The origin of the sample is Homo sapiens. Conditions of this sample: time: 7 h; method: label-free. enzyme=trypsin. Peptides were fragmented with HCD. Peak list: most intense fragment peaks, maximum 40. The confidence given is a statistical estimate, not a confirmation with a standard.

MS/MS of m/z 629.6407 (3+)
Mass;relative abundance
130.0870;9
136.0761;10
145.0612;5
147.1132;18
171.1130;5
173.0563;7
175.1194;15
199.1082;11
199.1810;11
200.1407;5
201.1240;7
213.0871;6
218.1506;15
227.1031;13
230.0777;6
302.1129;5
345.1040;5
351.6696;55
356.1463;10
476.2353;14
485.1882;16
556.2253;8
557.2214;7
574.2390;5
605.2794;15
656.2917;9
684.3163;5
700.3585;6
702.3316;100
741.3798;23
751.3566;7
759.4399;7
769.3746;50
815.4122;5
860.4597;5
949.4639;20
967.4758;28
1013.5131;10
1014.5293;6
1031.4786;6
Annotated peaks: 130.09 -> y1-NH3, 145.06 -> a1, 147.11 -> y1, 171.11 -> int(PT-CO), 173.06 -> b1, 199.11 -> int(PT), 200.14 -> y2-H2O, 201.12 -> y2-NH3, 218.15 -> y2, 227.10 -> int(PE), 230.08 -> b2, 345.10 -> b3, 351.67 -> y6^2, 356.15 -> int(PEE), 476.24 -> y4, 485.19 -> int(PEEE), 556.23 -> int(PEEEA), 605.28 -> y5, 684.32 -> y6-H2O, 702.33 -> y6, 815.41 -> y7, 1013.51 -> y9
Top candidate: (cam)-DGDSVMVLPTIPEEEAK
Confidence: high
Lower-ranked matches: none
Modifications: carbamidomethylation on the N-terminus; Elemental formula: C80H131N19O31S; Backbone bonds with an ion: 10 of 16; Taxon: Homo sapiens; Order not shown by the fragments: S4-L8, P9-T10